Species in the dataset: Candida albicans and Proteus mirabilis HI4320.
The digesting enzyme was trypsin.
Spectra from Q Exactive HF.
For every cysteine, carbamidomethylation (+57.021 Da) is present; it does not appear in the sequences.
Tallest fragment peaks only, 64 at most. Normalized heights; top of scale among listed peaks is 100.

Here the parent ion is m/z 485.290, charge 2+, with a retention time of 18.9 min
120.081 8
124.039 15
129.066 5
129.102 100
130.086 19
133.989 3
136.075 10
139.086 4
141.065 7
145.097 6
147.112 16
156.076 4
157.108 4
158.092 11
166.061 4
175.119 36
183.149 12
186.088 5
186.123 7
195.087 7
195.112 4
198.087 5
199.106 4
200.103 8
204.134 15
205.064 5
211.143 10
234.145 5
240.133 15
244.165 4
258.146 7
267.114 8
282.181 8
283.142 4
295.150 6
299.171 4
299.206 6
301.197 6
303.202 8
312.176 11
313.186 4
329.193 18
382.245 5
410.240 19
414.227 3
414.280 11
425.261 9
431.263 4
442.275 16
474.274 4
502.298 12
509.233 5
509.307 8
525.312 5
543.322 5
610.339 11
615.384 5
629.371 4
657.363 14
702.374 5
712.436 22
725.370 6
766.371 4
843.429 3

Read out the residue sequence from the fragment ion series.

Neutral precursor mass: 968.565 Da, from m/z 485.290 at charge 2+.

y series | from C-terminus | start H2O + H+ (19.018):
y1 147.112: +128.094 = K
y2 204.134: +57.022 = G
y3 303.202: +99.068 = V
y4 431.263: +128.061 = Q
y5 502.298: +71.035 = A
y6 615.384: +113.086 = L/I
y7 712.436: +97.052 = P
Beyond the last y ion, up to the whole peptide (MH+): 257.14 = a gap consistent with E + K, or R + T

These singly charged ions give only part of the sequence: (257.14 Da)PLAQVGK. Mass does not tell L from I, so L stands for either.

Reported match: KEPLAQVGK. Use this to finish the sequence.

- KE: calculated 257.138, observed 257.14
Total: 968.565 Da calculated, 968.565 Da from the precursor.

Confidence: 99%
What each peak is: y1-H2O = 129.10 | y7 = 712.44 | int. PLAQ = 410.24 | y1-NH3 = 130.09 | y1 = 147.11 | b2-H2O = 240.13 | y2 = 204.13 | y5 = 502.30 | int. PLAQV = 509.31 | y3 = 303.20 | int. PLA = 282.18 | b2 = 258.15 | y2-H2O = 186.12 | y6 = 615.38 | int. LAQ = 313.19 | y4 = 431.26 | int. AQV = 299.17